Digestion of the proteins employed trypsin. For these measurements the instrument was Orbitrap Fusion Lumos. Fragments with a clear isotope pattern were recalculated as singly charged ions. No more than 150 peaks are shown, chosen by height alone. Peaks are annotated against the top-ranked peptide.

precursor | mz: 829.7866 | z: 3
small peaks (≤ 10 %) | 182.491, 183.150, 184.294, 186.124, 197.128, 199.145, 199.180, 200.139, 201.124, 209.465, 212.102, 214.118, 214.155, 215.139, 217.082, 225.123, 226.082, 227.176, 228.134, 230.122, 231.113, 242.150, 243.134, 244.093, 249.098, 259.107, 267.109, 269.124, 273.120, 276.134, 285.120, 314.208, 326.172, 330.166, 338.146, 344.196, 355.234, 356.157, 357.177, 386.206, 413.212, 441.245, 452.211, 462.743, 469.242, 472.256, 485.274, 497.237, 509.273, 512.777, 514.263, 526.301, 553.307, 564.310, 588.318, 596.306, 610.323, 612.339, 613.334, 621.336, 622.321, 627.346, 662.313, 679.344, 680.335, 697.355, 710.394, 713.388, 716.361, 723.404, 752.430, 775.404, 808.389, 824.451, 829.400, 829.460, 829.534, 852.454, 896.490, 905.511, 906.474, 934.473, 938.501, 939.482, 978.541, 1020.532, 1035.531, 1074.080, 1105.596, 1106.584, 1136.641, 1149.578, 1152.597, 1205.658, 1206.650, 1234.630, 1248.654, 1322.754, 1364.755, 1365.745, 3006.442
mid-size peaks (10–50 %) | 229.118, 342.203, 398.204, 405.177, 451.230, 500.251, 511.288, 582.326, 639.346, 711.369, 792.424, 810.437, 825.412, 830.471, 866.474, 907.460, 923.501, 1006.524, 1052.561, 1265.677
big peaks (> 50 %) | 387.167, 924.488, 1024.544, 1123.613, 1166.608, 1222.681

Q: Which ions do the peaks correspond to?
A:
  285.12 y2 +EH
  398.20 y3 +L
  511.29 y4 +I
  639.35 y5 +Q
  752.43 y6 +L
  866.47 y7 +N
  923.50 y8 +G
  1024.54 y9 +T
  512.78 y9^2+
  1123.61 y10 +V
  1222.68 y11 +V
  229.12 b2 +ID
  342.20 b3 +I
  610.32 b6 +PNG
  697.36 b7 +S
  810.44 b8 +I
  1052.56 b10 +LE
  1166.61 b11 +N
  1265.68 b12 +V
  1364.76 b13 +V
  267.11 y2-18
  621.34 y5-18
  622.32 y5-17
  906.47 y8-17
  1105.60 y10-18
  1106.58 y10-17
  1205.66 y11-17
  679.34 b7-18
  792.42 b8-18
  905.51 b9-18
  1035.53 b10-17
  1149.58 b11-17
  1248.65 b12-17
  201.12 a2
  314.21 a3
  582.33 a6
  186.12 int(NV-28)
  199.15 int(VV)
  199.18 int(IL-28)
  200.14 int(NL-28)
  212.10 int(PN)
  214.12 int(NV)
  214.16 int(LQ-28)
  215.14 int(LE-28)
  225.12 int(LE-18)
  226.08 int(EN-18)
  227.18 int(IL)
  228.13 int(NL)
  242.15 int(LQ)
  243.13 int(LE)
  244.09 int(EN)
  269.12 int(PNG)
  273.12 int(TGN)
  326.17 int(DIP)
  355.23 int(LQI)
  356.16 int(PNGS)
  357.18 int(LEN)
  386.21 int(TGNL)
  413.21 int(GNLQ)
  469.24 int(PNGSI)
  230.12 b2 M+1

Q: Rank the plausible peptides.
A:
#1 IDIPNGSILENVVVTGNLQILEH | almost certain, 99%

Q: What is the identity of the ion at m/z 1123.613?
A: m/z 1123.613 is identified as y10, representing the last 10 residues (VTGNLQILEH), charge 1+.

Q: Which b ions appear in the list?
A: b2, b3, b6, b7, b8, b10, b11, b12 and b13.

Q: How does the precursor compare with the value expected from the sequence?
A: The theoretical value, m/z 829.7866, yields a relative error of 0.0 ppm.

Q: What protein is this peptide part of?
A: UTP--glucose-1-phosphate uridylyltransferase (UGP1, P32861), residues 477 to 499.